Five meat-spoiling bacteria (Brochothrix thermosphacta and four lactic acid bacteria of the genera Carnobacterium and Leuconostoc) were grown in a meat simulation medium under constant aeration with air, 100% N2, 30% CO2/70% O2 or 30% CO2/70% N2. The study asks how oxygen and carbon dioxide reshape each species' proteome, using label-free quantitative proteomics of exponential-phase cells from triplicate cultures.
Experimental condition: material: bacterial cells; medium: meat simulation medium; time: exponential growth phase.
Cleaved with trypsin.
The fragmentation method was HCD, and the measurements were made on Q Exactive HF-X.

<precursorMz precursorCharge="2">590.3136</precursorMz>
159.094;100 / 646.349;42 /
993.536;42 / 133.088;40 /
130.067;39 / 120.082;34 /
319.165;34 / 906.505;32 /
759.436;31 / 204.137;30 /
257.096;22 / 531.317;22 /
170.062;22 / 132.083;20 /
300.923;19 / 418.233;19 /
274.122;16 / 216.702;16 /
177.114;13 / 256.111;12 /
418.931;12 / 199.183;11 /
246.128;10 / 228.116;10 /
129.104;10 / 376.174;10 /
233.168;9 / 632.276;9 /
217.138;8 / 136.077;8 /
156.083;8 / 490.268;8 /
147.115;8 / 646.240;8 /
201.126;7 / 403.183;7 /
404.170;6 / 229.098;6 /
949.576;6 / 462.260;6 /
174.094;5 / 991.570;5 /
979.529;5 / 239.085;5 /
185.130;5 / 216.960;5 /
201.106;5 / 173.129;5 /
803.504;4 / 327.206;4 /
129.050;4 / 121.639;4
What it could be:
1. WSFLDLVDGK | 99%
Modifications: none | Chemical formula: C56H82N12O16 | Calculated mass: 1178.5972 Da | Precursor error: +13.1 ppm | Intensity explained: 54% | Cleavages seen: 9 of 9 | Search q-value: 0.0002 | Measured neutral mass: 1178.613 Da | Residues the ladder does not order: none
Ions assigned: 147.115 (y1) | 204.137 (y2) | 319.165 (y3) | 418.233 (y4) | 531.317 (y5) | 646.349 (y6) | 759.436 (y7) | 906.505 (y8) | 993.536 (y9) | 274.122 (b2) | 129.104 (y1-18) | 256.111 (b2-18) | 403.183 (b3-18) | 246.128 (a2) | 120.082 (imm(F)) | 159.094 (imm(W))